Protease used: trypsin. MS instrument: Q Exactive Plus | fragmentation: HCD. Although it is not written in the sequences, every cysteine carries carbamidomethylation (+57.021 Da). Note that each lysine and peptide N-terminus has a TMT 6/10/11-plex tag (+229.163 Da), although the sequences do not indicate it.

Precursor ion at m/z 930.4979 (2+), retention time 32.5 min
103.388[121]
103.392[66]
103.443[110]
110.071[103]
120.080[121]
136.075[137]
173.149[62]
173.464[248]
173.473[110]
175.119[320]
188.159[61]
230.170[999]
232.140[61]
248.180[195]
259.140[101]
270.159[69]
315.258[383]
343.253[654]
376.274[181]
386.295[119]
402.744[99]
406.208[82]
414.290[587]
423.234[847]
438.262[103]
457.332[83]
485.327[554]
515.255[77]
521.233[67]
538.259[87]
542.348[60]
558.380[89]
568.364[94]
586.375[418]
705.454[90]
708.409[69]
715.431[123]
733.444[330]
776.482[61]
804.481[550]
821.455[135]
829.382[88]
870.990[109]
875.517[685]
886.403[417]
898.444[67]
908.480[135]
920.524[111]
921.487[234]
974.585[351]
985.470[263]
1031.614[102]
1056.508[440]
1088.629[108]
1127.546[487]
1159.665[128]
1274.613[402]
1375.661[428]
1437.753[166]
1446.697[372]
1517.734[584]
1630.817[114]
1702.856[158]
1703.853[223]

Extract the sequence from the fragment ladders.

Precursor m/z 930.4979, charge 2+, neutral mass 1858.981 Da.

y ladder, read from the C-terminal end, beginning with water plus a proton (19.018):
y1 175.119: +156.101 = R
y3 423.234: +248.115 = possibly F + T
y4 538.259: +115.025 = D
y(n) 829.382: +291.123 = possibly Q + Y
y(n) 886.403: +57.021 = G
y(n) 985.470: +99.067 = V
y(n) 1056.508: +71.038 = A
y(n) 1127.546: +71.038 = A
y(n) 1274.613: +147.067 = F
y(n) 1375.661: +101.048 = T
y(n) 1446.697: +71.036 = A
y(n) 1517.734: +71.037 = A
MH+ minus the last y ion: 342.25 = L/I with the terminal +229.16

b ladder as read from the N-terminus, with a proton (1.007) as the base:
b1 343.253: +342.246 = L/I with the terminal +229.16
b2 414.290: +71.037 = A
b3 485.327: +71.037 = A
b4 586.375: +101.048 = T
b5 733.444: +147.069 = F
b6 804.481: +71.037 = A
b7 875.517: +71.036 = A
b8 974.585: +99.068 = V
b9 1031.614: +57.029 = G
b10 1088.629: +57.015 = G
b11 1159.665: +71.036 = A
b13 1437.753: +278.088 = possibly D + Y, or M + M(+15.99)
The whole peptide (MH+ - H2O) lies 404.22 above the last b ion, matching residues not identified by this step

Given the precursor mass, the b ion at 1159.665 and the y ion at 538.259 break bonds that are 163.07 apart: Y

Result: LAATFAAVGGAYD[gap 248.115]R, incomplete where a mass is shown. Leu and Ile weigh the same, so both are written L.

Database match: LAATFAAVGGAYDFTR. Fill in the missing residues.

The gap of 248.115 is FT, calculated 248.116.
Peptide mass: 1858.978 Da (calculated).

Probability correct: 99%
Annotated peaks:
120.080 immonium F
136.075 immonium Y
175.119 y1
230.170 cleaved tag
259.140 y2-17
315.258 a1
343.253 b1
386.295 a2
406.208 y3-17
414.290 b2
423.234 y3
457.332 a3
485.327 b3
521.233 y4-17
538.259 y4
558.380 a4
568.364 b4-18
586.375 b4
715.431 b5-18
733.444 b5
776.482 a6
804.481 b6
829.382 y7
875.517 b7
886.403 y8
921.487 parent-18^2
974.585 b8
985.470 y9
1031.614 b9
1056.508 y10
1088.629 b10
1127.546 y11
1159.665 b11
1274.613 y12
1375.661 y13
1437.753 b13
1446.697 y14
1517.734 y15